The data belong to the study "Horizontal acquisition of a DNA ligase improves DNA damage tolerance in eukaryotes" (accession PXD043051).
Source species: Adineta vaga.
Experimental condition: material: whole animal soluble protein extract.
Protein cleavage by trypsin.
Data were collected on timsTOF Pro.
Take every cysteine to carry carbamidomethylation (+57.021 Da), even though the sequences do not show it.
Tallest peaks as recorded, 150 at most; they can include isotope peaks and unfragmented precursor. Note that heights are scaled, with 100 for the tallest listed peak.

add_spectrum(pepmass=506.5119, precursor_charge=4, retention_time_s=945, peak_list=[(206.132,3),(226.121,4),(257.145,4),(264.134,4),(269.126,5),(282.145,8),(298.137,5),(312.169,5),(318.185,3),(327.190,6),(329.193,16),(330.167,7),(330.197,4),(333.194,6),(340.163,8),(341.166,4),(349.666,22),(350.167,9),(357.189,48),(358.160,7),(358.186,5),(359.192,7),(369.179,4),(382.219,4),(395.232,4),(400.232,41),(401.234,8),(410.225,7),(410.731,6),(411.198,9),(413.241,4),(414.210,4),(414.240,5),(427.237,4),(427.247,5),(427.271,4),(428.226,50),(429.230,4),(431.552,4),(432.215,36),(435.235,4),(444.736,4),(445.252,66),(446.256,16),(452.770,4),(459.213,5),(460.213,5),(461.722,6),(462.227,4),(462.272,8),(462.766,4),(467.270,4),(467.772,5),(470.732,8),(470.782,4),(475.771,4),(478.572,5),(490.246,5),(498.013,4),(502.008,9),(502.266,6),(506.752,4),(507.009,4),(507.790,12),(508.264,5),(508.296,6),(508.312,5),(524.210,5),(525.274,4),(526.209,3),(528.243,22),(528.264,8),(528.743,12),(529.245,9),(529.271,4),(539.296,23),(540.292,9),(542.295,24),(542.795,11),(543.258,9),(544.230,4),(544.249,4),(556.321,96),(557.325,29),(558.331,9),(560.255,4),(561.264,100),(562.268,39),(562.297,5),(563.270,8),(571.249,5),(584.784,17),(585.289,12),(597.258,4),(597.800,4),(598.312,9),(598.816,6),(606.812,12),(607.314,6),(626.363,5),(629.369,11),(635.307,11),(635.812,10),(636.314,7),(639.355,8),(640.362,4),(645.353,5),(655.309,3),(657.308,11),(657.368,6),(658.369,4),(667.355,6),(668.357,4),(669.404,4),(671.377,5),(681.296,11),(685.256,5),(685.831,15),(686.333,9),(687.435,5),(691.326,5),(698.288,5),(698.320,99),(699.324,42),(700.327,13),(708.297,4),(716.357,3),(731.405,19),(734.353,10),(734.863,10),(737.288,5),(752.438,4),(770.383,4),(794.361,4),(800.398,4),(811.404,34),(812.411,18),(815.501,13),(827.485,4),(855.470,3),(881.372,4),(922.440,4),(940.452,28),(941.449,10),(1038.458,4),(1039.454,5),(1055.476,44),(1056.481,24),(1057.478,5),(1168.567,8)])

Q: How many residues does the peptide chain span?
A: 17 amino acid residues.

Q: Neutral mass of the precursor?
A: The calculation (m/z − 1.00728) × 4 returns 2022.018 Da.

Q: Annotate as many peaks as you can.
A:
  432.22 y3 +QER
  561.26 y4 +E
  698.32 y5 +H
  349.67 y5++
  811.40 y6 +I
  940.45 y7 +E
  470.73 y7++
  1055.48 y8 +D
  528.24 y8++
  1168.57 y9 +I
  584.78 y9++
  635.31 y10++ +T
  685.83 y11++ +T
  734.35 y12++ +P
  357.19 b3 +RAE
  428.23 b4 +A
  556.32 b5 +K
  327.19 b6++ +P
  855.47 b8 +TT
  542.30 b10++ +ID
  606.81 b11++ +E
  414.21 y3-H2O
  543.26 y4-H2O
  544.23 y4-NH3
  681.30 y5-NH3
  922.44 y7-H2O
  461.72 y7-H2O++
  1038.46 y8-NH3
  340.16 b3-NH3
  411.20 b4-NH3
  539.30 b5-NH3
  318.19 b6-H2O++
  475.77 b9-H2O++
  597.80 b11-H2O++
  598.31 b11-NH3++
  329.19 a3
  400.23 a4
  502.01 parent-H2O++++
  330.17 internal-TID
  358.16 internal-IDE
  413.24 internal-PTTI
  524.21 internal-HEQE
  528.26 internal-PTTID
  657.31 internal-PTTIDE
  330.20 a3 isotope
  341.17 b3-NH3 isotope
  350.17 y5++ isotope
  401.23 a4 isotope
  429.23 b4 isotope
  462.23 y7-H2O++ isotope
  528.74 y8++ isotope
  529.25 y8++ 2nd isotope
  529.27 internal-PTTID isotope
  542.80 b10++ isotope
  557.33 b5 isotope
  558.33 b5 2nd isotope
  562.27 y4 isotope
  563.27 y4 2nd isotope
  585.29 y9++ isotope
  598.82 b11-NH3++ isotope
  607.31 b11++ isotope
  635.81 y10++ isotope
  636.31 y10++ 2nd isotope
  686.33 y11++ isotope
  699.32 y5 isotope
  700.33 y5 2nd isotope
  812.41 y6 isotope
  941.45 y7 isotope
  1039.45 y8-NH3 isotope
  1056.48 y8 isotope
  1057.48 y8 2nd isotope

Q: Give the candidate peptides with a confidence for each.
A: RAEAKPTTIDEIHEQER
Confidence: 99%

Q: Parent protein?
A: Eukaryotic translation initiation factor 4 gamma 3 (XAT740_LOCUS8126, A0A813ZNR4, Adineta ricciae), residues 852 to 868 (other genes whose proteins hold it: 2).

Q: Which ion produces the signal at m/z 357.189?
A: The ion b3 accounts for m/z 357.189: the first 3 residues (RAE), charge 1+.

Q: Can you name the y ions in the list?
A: y3, y4, y5, y6, y7, y8, y9, y10, y11 and y12.

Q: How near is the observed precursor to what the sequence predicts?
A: Since the calculated m/z is 506.5105, the error works out to +2.7 ppm.